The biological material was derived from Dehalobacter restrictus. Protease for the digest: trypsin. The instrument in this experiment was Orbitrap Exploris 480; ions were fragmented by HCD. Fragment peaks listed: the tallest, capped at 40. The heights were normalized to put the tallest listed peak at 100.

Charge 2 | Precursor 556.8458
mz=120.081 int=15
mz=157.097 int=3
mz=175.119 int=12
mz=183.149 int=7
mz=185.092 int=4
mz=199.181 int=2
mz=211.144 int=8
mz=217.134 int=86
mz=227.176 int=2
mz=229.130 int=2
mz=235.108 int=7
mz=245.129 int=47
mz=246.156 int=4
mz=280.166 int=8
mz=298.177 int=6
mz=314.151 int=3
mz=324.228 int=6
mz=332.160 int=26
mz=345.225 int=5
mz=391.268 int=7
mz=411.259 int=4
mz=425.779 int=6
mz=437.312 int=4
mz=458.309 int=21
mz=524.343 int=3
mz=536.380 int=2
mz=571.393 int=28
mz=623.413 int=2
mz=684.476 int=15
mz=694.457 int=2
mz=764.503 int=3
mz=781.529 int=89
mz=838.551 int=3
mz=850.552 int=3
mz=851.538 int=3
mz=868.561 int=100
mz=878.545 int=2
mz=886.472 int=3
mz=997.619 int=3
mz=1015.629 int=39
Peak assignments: 175.119 -> y1 +R, 246.156 -> y2 +A, 345.225 -> y3 +V, 458.309 -> y4 +L, 571.393 -> y5 +I, 684.476 -> y6 +L, 781.529 -> y7 +P, 391.268 -> y7(2+), 868.561 -> y8 +S, 1015.629 -> y9 +F, 245.129 -> b2 +PF, 332.160 -> b3 +S, 229.130 -> y2-NH3, 764.503 -> y7-NH3, 850.552 -> y8-H2O, 851.538 -> y8-NH3, 425.779 -> y8-H2O(2+), 997.619 -> y9-H2O, 314.151 -> b3-H2O, 217.134 -> a2, 157.097 -> internal-SP-CO, 183.149 -> internal-PL-CO, 185.092 -> internal-SP, 199.181 -> internal-LI-CO, 211.144 -> internal-PL, 227.176 -> internal-LI, 235.108 -> internal-FS, 280.166 -> internal-SPL-H2O, 298.177 -> internal-SPL, 324.228 -> internal-PLI, 411.259 -> internal-SPLI, 437.312 -> internal-PLIL, 536.380 -> internal-PLILV, 120.081 -> immonium F
Putative peptide: PFSPLILVAR
Assignment confidence: very high, 99%
Mods: none
Elemental formula: C54H89N13O12
Theoretical neutral mass: 1111.6754 Da
Mass error: +1.5 ppm
Order not shown by the fragments: none